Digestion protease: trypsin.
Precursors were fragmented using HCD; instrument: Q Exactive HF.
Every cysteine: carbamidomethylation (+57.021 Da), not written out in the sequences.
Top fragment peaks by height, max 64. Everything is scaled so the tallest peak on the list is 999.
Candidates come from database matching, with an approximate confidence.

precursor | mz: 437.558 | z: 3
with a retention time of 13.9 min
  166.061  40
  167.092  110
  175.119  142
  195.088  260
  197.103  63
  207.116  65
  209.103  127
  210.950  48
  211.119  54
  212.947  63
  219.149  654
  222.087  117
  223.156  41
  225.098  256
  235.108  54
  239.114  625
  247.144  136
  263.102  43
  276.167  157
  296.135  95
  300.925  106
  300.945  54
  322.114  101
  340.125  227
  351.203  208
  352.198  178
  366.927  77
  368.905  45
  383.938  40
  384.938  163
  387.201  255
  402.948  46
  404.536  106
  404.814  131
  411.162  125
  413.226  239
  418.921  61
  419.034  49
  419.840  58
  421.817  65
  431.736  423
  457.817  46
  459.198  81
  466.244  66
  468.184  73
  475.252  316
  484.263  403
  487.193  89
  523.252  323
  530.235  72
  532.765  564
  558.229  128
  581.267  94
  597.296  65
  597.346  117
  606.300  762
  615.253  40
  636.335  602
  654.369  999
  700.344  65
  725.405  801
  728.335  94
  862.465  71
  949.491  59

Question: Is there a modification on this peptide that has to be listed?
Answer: None.

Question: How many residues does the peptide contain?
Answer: 12 amino acid residues.

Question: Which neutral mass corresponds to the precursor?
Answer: The value is 1309.652 Da, the product of (m/z − 1.00728) and 3.

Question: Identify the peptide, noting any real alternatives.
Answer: VFDSHAGIAHTR
Certainty: 0.99

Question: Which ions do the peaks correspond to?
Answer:
m/z 175.119: y1+
m/z 276.167: y2+
m/z 413.226: y3+
m/z 207.116: y3++
m/z 484.263: y4+
m/z 597.346: y5+
m/z 654.369: y6+
m/z 725.405: y7+
m/z 862.465: y8+
m/z 431.736: y8++
m/z 949.491: y9+
m/z 475.252: y9++
m/z 532.765: y10++
m/z 606.300: y11++
m/z 404.536: y11+++
m/z 247.144: b2+
m/z 597.296: y11-H2O++
m/z 219.149: a2+
m/z 197.103: internal SH-CO
m/z 209.103: internal HA
m/z 211.119: internal HT-CO
m/z 225.098: internal SH
m/z 235.108: internal FD-CO
m/z 239.114: internal HT
m/z 263.102: internal FD
m/z 296.135: internal SHA
m/z 322.114: internal DSH-H2O
m/z 340.125: internal DSH
m/z 411.162: internal DSHA
m/z 487.193: internal FDSH